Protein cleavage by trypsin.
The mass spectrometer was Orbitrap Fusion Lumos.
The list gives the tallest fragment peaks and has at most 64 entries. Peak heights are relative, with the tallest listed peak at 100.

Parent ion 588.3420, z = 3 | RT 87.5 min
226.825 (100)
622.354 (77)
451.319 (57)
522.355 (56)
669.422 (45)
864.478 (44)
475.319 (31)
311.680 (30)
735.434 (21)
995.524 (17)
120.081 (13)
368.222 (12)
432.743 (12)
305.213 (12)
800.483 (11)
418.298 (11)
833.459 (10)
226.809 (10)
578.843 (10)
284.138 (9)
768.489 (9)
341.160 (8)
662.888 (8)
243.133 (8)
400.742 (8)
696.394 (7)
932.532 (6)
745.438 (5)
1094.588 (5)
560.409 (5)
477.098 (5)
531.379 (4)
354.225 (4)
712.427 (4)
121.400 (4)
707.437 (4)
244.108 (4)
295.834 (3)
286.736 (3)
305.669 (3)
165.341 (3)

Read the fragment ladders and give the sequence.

With m/z 588.3420 and charge 3+, the precursor has a neutral mass of 1762.004 Da.

y series | from C-terminus | start H2O + H+ (19.018):
y1 451.319: +432.301 = K(+304.21)
y2 522.355: +71.036 = A
y3 669.422: +147.067 = F
y4 768.489: +99.067 = V
Subtract the last y ion from the whole peptide (MH+): 994.52 = unidentified residues

b ladder, starting at 1.007 for a proton, read from the N-terminus:
b1 418.298: +417.291 = L/I with the terminal +304.21
b2 475.319: +57.021 = G
b3 622.354: +147.035 = M(+15.99)
b4 735.434: +113.080 = L/I
b5 864.478: +129.044 = E
b6 995.524: +131.046 = M
b7 1094.588: +99.064 = V
Last b ion to MH+ minus water: 650.41 = unidentified residues

The spectrum is assigned to [TMTpro]-LGM[Oxidation]LEMVFAK[TMTpro], calculated mass 1762.002 Da. The ladders do not distinguish L from I.

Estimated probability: 99%
Ion assignments:
622.354: b3
451.319: y1
522.355: y2
669.422: y3
864.478: b5
475.319: b2
735.434: b4
995.524: b6
120.081: imm. F
305.213: cleaved tag
800.483: b5-CH4SO
418.298: b1
768.489: y4
243.133: internal-LE
1094.588: b7
707.437: a4